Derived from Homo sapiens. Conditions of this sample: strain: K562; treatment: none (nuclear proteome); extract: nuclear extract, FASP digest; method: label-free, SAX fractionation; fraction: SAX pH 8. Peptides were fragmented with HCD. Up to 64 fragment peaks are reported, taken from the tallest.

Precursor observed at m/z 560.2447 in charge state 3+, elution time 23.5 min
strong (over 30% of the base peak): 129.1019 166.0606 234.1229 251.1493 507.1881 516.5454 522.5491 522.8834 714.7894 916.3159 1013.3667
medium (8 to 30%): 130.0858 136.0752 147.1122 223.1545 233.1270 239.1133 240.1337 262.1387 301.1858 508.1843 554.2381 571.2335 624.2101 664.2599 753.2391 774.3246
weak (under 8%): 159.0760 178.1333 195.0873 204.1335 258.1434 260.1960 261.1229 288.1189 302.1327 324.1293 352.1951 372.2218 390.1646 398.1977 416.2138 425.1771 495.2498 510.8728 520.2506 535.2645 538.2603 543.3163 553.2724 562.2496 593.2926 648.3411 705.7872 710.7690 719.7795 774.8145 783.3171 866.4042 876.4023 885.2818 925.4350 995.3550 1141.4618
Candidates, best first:
- IHTGEKPYEC[Carbamidomethyl]REC[Carbamidomethyl] (prob. 0.70)
- LHTGEKPYEC[Carbamidomethyl]REC[Carbamidomethyl] (prob. 0.20)
Measured neutral mass: 1677.712 Da
Identified fragments, taking the likeliest candidate: y7 1013.37, b2 251.15, y11(2+) 714.79, y12(3+)+i 522.88, y12(3+) 522.55, y6 916.32, y7(2+) 507.19, prec-H2O(3+) 554.24, a2 223.15, HT internal 239.11, y4 624.21, immonium Y 136.08, y8(2+) 571.23, y10(2+) 664.26, TG internal 159.08, y11-H2O(2+) 705.79, y12(2+) 783.32, EK internal 258.14, y7-H2O 995.36, b3 352.20, b5-H2O 520.25, b6-H2O 648.34, b5 538.26, y8 1141.46